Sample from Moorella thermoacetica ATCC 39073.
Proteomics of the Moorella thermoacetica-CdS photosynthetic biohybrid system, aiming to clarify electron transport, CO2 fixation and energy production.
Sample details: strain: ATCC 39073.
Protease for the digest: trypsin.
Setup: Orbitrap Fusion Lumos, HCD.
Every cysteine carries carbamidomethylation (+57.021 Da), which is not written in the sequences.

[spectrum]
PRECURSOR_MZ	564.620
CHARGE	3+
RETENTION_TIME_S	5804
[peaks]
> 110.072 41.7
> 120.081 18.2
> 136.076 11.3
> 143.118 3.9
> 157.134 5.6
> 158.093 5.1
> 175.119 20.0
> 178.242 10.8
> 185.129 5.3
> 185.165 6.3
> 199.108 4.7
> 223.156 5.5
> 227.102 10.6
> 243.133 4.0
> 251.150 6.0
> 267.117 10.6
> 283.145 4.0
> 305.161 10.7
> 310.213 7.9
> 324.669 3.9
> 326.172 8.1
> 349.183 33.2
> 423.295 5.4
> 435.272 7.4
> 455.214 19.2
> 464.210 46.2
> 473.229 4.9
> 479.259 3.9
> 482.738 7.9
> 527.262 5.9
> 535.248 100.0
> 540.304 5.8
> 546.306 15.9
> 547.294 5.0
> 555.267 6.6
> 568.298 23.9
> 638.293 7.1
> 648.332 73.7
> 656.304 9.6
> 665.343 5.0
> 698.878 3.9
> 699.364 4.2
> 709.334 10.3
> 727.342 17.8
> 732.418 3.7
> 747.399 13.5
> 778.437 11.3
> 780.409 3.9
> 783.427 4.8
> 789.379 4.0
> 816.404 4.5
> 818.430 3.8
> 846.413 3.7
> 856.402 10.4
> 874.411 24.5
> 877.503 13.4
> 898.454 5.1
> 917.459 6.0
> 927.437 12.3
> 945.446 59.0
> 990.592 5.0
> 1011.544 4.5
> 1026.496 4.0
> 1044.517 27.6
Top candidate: EFLHEAFAVLADSSR (prob. 99%)
Formula: C76H114N20O24
Calculated monoisotopic mass: 1690.8315 Da
Backbone bonds with an ion: 10 of 14
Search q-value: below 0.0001
From protein: AAA+ ATPase domain-containing protein (Moth_0638, Q2RKS3)
Location: 951-965
Neutral mass: 1690.838 Da
Order not shown by the fragments: E1-H4
Ions assigned: 535.248 y5; 648.332 y6; 945.446 b8; 464.210 y4; 110.072 imm. H; 349.183 y3; 1044.517 b9; 874.411 b7; 175.119 y1; 120.081 imm. F; 727.342 b6; 747.399 y7; 927.437 b8-H2O; 856.402 b7-H2O; 709.334 b6-H2O; 656.304 b5; 638.293 b5-H2O; 251.150 internal LH; 527.262 b4; 157.134 internal LA-CO; 223.156 internal LH-CO; 185.129 internal LA; 158.093 y1-NH3; 473.229 b8^2; 699.364 y13-H2O^2; 1026.496 b9-H2O; 324.669 y6^2; 818.430 y8; 846.413 a7